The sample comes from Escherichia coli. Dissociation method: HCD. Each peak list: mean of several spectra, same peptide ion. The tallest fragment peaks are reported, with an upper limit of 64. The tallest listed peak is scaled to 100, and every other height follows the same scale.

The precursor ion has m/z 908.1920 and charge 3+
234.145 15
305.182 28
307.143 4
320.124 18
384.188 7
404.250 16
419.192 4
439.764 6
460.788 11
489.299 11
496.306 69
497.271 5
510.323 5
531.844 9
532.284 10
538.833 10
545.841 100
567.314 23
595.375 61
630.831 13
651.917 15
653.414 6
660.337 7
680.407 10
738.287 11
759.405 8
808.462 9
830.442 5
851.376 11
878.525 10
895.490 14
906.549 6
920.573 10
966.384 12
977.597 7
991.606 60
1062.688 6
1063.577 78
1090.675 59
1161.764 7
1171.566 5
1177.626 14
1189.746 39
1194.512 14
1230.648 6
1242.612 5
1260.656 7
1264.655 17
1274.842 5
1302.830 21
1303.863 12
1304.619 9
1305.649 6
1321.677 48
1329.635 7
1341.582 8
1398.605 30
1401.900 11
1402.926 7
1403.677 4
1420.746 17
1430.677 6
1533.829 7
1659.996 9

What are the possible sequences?
  IAAGLRAPGLAVVLVGSNPASQIYVASK [99%]

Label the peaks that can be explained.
{"234.145": "y_2", "305.182": "y_3", "404.250": "y_4", "567.314": "y_5", "808.462": "y_7", "895.490": "y_8", "1063.577": "y_10", "1177.626": "y_11", "1264.655": "y_12", "1321.677": "y_13", "1420.746": "y_14", "1533.829": "y_15", "653.414": "b_7", "920.573": "b_10", "460.788": "b_10²⁺", "991.606": "b_11", "496.306": "b_11²⁺", "1090.675": "b_12", "545.841": "b_12²⁺", "1189.746": "b_13", "595.375": "b_13²⁺", "1302.830": "b_14", "651.917": "b_14²⁺", "1401.900": "b_15", "1659.996": "b_18", "1062.688": "a_12", "1161.764": "a_13", "1274.842": "a_14", "384.188": "PASQ internal", "497.271": "PASQI internal", "660.337": "PASQIY internal", "1402.926": "b_15 isotope"}